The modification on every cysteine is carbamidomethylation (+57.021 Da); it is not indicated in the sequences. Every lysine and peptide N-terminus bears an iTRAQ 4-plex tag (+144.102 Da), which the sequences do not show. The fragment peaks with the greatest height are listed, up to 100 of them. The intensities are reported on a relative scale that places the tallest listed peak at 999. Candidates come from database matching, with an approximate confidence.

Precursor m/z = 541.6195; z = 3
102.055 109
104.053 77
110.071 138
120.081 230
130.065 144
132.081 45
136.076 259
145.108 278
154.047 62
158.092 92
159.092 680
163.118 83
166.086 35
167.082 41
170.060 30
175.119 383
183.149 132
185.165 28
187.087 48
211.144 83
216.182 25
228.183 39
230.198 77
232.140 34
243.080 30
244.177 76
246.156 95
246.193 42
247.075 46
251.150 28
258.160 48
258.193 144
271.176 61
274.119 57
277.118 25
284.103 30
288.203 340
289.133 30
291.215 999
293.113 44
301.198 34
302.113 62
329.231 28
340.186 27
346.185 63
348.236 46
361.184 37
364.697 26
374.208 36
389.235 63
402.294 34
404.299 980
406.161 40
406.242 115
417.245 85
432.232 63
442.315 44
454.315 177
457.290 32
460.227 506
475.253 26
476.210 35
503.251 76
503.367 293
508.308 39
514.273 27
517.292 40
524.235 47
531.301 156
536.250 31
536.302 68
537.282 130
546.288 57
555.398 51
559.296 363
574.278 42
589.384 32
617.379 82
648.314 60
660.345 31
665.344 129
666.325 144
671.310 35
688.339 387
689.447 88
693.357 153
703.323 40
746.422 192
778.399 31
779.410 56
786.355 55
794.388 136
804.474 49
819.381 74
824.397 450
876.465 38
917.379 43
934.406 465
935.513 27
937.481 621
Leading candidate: SNNVEMDWVLK
Est. probability: 99%
PTMs: only the fixed ones
Chemical formula: C66[13C]6H115N17[15N]2O21S
Theoretical neutral mass: 1621.8378 Da
Intensity explained: 47%
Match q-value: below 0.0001
Protein match: Heterogeneous nuclear ribonucleoprotein H (Hnrnph1, O35737)
Precursor neutral mass: 1621.837 Da
Interpreted peaks: 291.215 y1 | 404.299 y2 | 503.367 y3 | 689.447 y4 | 804.474 y5 | 935.513 y6 | 232.140 b1 | 346.185 b2 | 460.227 b3 | 559.296 b4 | 688.339 b5 | 819.381 b6 | 934.406 b7 | 671.310 b5-NH3 | 917.379 b7-NH3 | 432.232 a3 | 531.301 a4 | 660.345 a5 | 247.075 internal MD | 274.119 internal DW-CO | 302.113 internal DW | 102.055 immonium E | 104.053 immonium M | 159.092 immonium W | 145.108 cleaved tag

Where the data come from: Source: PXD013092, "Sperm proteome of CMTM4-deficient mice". Derived from Mus musculus. The sample: material: sperm; itraq mix: Cmtm4 knockout and wild type. Proteolysis: trypsin. Mass spectrometer used: Q Exactive.